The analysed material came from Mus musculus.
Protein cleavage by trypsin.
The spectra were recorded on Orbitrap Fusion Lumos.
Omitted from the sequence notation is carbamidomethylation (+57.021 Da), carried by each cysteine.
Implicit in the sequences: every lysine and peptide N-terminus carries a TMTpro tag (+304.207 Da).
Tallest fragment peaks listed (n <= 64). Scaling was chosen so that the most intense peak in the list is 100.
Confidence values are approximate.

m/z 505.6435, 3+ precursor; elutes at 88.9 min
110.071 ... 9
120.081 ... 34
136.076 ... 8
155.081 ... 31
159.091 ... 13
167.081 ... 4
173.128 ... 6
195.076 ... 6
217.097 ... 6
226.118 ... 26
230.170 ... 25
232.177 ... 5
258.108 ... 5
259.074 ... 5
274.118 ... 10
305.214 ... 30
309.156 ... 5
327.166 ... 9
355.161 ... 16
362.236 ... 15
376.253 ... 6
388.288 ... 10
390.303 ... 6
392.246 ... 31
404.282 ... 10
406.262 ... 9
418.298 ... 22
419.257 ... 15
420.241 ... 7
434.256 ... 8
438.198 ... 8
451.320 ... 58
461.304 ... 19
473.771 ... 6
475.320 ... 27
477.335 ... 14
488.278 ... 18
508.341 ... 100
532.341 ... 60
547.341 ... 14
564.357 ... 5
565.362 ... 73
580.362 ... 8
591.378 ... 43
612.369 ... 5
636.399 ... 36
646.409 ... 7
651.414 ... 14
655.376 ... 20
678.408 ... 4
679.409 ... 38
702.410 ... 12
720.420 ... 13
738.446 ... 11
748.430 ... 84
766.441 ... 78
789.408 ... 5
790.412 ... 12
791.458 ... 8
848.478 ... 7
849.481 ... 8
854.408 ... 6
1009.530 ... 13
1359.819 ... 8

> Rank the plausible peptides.
GLGFSIAGGK - firm

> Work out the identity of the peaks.
y1 at 451.320, y2 at 508.341, y3 at 565.362, y4 at 636.399, b1 at 362.236, b2 at 475.320, b3 at 532.341, b4 at 679.409, b5 at 766.441, b5-H2O at 748.430, a4 at 651.414, a5 at 738.446, Imm-F at 120.081, tag ion at 305.214

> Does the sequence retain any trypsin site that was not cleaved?
None.